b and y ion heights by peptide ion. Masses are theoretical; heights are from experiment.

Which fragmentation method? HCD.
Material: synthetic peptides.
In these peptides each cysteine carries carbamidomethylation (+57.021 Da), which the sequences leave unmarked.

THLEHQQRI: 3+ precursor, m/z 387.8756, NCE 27
239.114	37	b2+
341.193	67	y5++
405.714	40	y6++
416.262	59	y3+
462.257	77	y7++
481.241	26	b4+
530.786	47	y8++
544.320	100	y4+
681.379	40	y5+

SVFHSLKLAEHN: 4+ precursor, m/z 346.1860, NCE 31
133.061	100	y1+
187.108	14	b2+
270.120	67	y2+
292.145	11	y5++
350.189	41	y9+++
356.193	10	y6++
399.162	18	y3+
399.212	13	y10+++
456.251	20	y8++
470.199	78	y4+
524.780	40	y9++
583.283	45	y5+
598.315	14	y10++
711.378	16	y6+
824.462	7	y7+
911.495	16	y8+

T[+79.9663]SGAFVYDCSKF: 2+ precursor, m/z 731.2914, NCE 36
166.086	13	y1+
269.053	23	b2+
294.181	63	y2+
326.075	11	b3+
381.213	34	y3+
541.244	70	y4+
656.271	54	y5+
819.334	100	y6+
918.403	60	y7+
1065.471	45	y8+
1136.508	37	y9+
1193.530	8	y10+
1280.562	10	y11+

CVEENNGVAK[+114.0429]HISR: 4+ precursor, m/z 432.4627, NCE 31
175.119	20	y1+
256.651	19	y4++
260.106	37	b2+
262.151	40	y2+
308.851	3	y7+++
375.235	41	y3+
377.720	27	y5++
389.149	32	b3+
413.238	100	y6++
462.772	39	y7++
491.283	59	y8++
512.294	80	y4+
518.192	16	b4+
548.305	10	y9++
605.326	4	y10++
632.234	14	b5+
754.432	16	y5+
803.299	4	b7+
825.469	24	y6+

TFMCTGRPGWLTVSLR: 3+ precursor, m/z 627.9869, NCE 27
175.119	3	y1+
249.123	34	b2+
375.235	2	y3+
380.164	3	b3+
474.303	2	y4+
514.798	2	y9++
575.351	6	y5+
597.763	2	b10++
621.359	12	y11++
654.305	2	b11++
671.883	25	y12++
688.435	1	y6+
751.898	64	y13++
817.419	100	y14++
854.365	2	b7+
890.953	3	y15++
1028.589	3	y9+